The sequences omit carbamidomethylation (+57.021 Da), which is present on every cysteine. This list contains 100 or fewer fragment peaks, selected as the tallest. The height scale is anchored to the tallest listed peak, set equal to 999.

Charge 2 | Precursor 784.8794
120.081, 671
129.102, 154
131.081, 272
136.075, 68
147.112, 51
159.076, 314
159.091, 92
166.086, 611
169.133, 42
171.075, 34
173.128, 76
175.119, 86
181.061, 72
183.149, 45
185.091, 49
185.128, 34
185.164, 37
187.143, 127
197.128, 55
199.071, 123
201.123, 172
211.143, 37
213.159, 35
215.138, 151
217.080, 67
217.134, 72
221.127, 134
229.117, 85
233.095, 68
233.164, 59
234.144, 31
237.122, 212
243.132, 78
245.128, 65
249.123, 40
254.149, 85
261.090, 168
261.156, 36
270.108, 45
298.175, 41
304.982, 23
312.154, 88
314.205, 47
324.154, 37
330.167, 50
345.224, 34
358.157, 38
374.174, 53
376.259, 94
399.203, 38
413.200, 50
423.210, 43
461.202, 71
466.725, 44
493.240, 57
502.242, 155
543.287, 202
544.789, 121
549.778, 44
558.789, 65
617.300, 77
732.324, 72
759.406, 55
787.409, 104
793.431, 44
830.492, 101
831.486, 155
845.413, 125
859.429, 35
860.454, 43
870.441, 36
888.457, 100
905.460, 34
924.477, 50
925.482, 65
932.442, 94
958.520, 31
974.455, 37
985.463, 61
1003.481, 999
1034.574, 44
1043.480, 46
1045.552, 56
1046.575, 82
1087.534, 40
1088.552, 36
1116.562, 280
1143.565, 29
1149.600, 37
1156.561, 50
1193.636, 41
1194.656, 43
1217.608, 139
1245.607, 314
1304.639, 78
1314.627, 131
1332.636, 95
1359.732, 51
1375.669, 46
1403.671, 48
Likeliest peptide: ASLDRPFTDLESAF, 99%
Chemical formula: C70H105N17O24 | Theoretical neutral mass: 1567.7518 Da | Mass error: -4.8 ppm | Explained intensity: 64% | Organism: Mus musculus | Precursor neutral mass: 1567.744 Da | Peptide ends: one end was not made by the enzyme
Peak labels:
120.081,immonium F
131.081,a2
159.076,b2
166.086,y1
173.128,int. SL-CO
199.071,int. TD-H2O
201.123,int. SL
215.138,int. LE-CO
217.080,int. TD
217.134,int. PF-CO
221.127,int. FT-CO
229.117,int. LD
237.122,y2
243.132,int. LE
245.128,int. PF
249.123,int. FT
254.149,b3-H2O
312.154,int. TDL-H2O
324.154,y3
330.167,int. TDL
358.157,int. DLE
461.202,int. PFTD
493.240,b9-H2O++
502.242,b9++
543.287,b5
549.778,b10-H2O++
558.789,b10++
787.409,b7
860.454,a8
870.441,b8-H2O
888.457,b8
985.463,b9-H2O
1003.481,b9
1116.562,b10
1217.608,a11
1245.607,b11
1304.639,a12
1314.627,b12-H2O
1332.636,b12
1403.671,b13

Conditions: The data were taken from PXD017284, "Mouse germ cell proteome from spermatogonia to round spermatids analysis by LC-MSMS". Sample: Mus musculus. Sample details: material: male germ cells; fraction: fraction 5. The digestion used trypsin. The measurements used Q Exactive HF as the mass spectrometer and HCD for fragmentation.